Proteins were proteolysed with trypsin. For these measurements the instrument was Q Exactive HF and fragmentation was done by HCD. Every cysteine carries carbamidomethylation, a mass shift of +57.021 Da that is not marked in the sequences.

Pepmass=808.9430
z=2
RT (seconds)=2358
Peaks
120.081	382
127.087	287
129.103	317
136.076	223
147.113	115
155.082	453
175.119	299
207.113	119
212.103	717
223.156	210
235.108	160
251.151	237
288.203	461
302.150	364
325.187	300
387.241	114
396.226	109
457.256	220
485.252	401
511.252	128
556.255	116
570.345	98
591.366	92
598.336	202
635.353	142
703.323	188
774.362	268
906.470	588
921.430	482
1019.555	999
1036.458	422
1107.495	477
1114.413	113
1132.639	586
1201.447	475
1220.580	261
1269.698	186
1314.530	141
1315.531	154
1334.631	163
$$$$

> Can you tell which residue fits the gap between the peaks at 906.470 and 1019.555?
Between the peaks lies a gap of 113.085, matching leucine or isoleucine (L/I), for which the residue mass is 113.084.

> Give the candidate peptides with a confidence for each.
{"AYLHILGEELGFVR": 0.99}

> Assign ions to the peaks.
120.081 -> imm(F), 136.076 -> imm(Y), 175.119 -> y1, 207.113 -> a2, 235.108 -> b2, 457.256 -> a4, 485.252 -> b4, 570.345 -> a5, 591.366 -> y5, 598.336 -> b5, 635.353 -> y11²⁺, 906.470 -> y8, 1019.555 -> y9, 1132.639 -> y10, 1269.698 -> y11
Likely interfering peptide: IAPNLADFAFSMYR/2 at m/z 808.40, with 396.226 -> b4, 556.255 -> y4, 703.323 -> y5, 774.362 -> y6, 921.430 -> y7, 1036.458 -> y8, 1107.495 -> y9, 1220.580 -> y10, 1334.631 -> y11